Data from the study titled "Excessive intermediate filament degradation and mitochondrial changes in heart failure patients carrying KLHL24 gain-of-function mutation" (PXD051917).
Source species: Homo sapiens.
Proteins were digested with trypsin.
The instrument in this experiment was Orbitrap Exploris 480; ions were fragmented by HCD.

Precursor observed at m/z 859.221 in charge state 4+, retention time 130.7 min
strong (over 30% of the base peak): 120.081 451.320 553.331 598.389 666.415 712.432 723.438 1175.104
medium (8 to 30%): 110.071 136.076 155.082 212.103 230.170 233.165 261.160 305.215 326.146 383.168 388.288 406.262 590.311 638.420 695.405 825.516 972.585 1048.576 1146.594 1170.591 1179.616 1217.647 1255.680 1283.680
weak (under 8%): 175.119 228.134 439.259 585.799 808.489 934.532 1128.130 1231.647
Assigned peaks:
  451.320 y1
  598.389 y2
  712.432 y3
  825.516 y4
  972.585 y5
  1128.130 y17(2+)
  406.262 b1
  553.331 b2
  666.415 b3
  723.438 b4
  934.532 b7
  1048.576 b8
  1179.616 b9
  1146.594 b19(2+)
  1175.104 b20(2+)
  1231.647 b21(2+)
  695.405 y3-NH3
  808.489 y4-NH3
  638.420 a3
  155.082 internal GP
  212.103 internal GPG
  228.134 internal LN
  233.165 internal FI-CO
  261.160 internal FI
  326.146 internal PGGN
  120.081 imm(F)
  136.076 imm(Y)
  305.215 tag ion
Best candidate: (+304.21)-TFIGPGGNMPGYLRPETAQGIFLNFK(+304.21) (99%)
Chemical formula: C147[13C]14H247N35[15N]4O41S
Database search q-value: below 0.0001
Order taken from the database: P5-G7, P10-Q19